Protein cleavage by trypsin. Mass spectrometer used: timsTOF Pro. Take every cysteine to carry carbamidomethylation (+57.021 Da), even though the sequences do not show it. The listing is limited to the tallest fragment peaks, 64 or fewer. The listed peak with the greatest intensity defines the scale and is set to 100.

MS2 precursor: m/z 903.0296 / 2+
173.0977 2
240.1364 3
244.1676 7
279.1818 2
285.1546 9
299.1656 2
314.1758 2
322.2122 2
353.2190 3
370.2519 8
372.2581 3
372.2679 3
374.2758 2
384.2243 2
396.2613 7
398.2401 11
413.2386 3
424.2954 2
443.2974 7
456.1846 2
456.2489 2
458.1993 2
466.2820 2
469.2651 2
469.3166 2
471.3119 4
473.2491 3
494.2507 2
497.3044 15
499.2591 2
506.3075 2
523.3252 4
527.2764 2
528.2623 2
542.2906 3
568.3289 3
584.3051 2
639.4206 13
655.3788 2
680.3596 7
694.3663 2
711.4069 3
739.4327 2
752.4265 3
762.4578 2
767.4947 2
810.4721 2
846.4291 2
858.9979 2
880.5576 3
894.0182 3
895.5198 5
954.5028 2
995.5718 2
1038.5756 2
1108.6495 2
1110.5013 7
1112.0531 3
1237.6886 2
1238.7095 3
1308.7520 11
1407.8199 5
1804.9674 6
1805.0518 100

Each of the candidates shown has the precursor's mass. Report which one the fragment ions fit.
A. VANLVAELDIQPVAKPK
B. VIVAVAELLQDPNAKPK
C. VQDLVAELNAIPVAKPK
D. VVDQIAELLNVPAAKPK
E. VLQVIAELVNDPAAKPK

Option A.

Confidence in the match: almost certain, 99%
Fragment assignments:
m/z 244.1676: y2
m/z 372.2581: y3
m/z 443.2974: y4
m/z 639.4206: y6
m/z 880.5576: y8
m/z 995.5718: y9
m/z 1308.7520: y12
m/z 1407.8199: y13
m/z 285.1546: b3
m/z 398.2401: b4
m/z 497.3044: b5
m/z 810.4721: b8
m/z 1038.5756: b10
m/z 680.3596: b7-17
m/z 469.3166: a5
m/z 894.0182: prec-18^2+
m/z 1805.0518: prec
m/z 396.2613: int PVAK
m/z 413.2386: int LVAE